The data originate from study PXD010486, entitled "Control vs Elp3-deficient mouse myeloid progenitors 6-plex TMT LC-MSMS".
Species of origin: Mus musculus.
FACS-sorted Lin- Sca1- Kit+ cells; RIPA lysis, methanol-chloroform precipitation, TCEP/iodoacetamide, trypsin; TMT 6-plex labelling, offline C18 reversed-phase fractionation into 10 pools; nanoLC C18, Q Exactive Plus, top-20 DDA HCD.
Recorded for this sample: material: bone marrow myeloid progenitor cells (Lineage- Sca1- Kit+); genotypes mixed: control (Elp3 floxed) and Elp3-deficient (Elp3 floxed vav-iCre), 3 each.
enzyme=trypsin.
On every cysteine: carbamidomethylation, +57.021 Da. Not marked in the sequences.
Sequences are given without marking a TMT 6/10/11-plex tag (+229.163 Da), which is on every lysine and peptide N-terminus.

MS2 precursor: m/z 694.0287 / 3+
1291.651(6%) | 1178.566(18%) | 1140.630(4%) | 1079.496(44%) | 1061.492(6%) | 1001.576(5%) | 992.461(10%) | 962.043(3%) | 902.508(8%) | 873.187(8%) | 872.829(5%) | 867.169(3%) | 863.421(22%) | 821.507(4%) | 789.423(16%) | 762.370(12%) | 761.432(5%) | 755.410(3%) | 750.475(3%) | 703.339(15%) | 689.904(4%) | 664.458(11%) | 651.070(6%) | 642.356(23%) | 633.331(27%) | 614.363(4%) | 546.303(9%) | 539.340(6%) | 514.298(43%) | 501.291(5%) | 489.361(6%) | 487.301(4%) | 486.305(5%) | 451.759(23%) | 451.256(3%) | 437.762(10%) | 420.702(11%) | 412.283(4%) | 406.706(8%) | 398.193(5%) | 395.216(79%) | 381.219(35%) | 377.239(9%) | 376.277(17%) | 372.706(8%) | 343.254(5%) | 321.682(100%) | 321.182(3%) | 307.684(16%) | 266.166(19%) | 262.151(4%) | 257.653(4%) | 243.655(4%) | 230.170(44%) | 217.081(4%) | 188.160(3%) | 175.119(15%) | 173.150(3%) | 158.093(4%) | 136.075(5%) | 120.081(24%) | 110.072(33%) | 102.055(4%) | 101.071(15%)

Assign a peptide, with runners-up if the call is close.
{"FHQFLVSETESGNISR": 0.99}

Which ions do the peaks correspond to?
immonium Q: 101.07
immonium E: 102.06
immonium H: 110.07
immonium F: 120.08
y_1-NH3: 158.09
y_1: 175.12
internal-SE: 217.08
tag ion: 230.17
b_2^2: 257.65
y_2: 262.15
b_3^2: 321.68
b_1: 377.24
b_4^2: 395.22
b_5^2: 451.76
a_2: 486.31
b_6^2: 501.29
b_2: 514.30
y_5: 546.30
a_3: 614.36
y_6: 633.33
b_3: 642.36
a_4: 761.43
y_7: 762.37
b_4: 789.42
y_8: 863.42
b_5: 902.51
y_9: 992.46
b_6: 1001.58
y_10-H2O: 1061.49
y_10: 1079.50
y_11: 1178.57
y_12: 1291.65

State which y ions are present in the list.
y1, y2, y5, y6, y7, y8, y9, y10, y11 and y12.

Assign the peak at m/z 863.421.
The ion y_8 gives the peak at m/z 863.421; it corresponds to the last 8 residues (TESGNISR), charge 1+.